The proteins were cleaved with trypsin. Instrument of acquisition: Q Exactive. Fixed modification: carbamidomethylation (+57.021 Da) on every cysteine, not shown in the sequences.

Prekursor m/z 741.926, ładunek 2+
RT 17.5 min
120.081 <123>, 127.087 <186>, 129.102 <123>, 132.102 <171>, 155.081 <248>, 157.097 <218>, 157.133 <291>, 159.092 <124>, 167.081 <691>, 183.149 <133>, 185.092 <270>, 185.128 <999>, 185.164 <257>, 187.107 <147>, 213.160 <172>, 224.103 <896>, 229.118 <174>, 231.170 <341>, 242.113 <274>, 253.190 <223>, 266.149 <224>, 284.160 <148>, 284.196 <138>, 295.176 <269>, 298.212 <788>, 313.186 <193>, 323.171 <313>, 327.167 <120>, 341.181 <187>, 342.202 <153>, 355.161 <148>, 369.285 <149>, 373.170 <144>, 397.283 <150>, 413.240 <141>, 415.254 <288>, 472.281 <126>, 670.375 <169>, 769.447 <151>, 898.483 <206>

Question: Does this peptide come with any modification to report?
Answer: None to report.

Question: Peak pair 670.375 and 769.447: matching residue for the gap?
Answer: Observed 99.072, residue mass 99.068, matched to valine (V).

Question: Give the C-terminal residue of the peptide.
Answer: Leucine or isoleucine, i.e. L/I.

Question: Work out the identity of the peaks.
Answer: 132.102 [y1]; 231.170 [y2]; 415.254 [y4]; 185.128 [b2]; 298.212 [b3]; 397.283 [b4]; 670.375 [b7]; 769.447 [b8]; 898.483 [b9]; 213.160 [y2-H2O]; 157.133 [a2]; 369.285 [a4]; 224.103 [GPS-H2O internal]; 242.113 [GPS internal]; 266.149 [PSV-H2O internal]; 284.160 [PSV internal]; 284.196 [ALV internal]; 341.181 [GPSV internal]; 342.202 [LVE internal]; 373.170 [VESG internal]; 413.240 [ALVE internal]

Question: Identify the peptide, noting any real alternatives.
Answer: LALVESGVELGPSVL
Probability correct: 99%

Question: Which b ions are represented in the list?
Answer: b2, b3, b4, b7, b8 and b9.

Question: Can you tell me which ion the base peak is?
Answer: mz=185.128; ion=b2; description=the first 2 residues (LA), charge 1+

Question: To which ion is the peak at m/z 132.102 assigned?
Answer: The ion observed at m/z 132.102 is y1. It represents the last residue (L), charge 1+.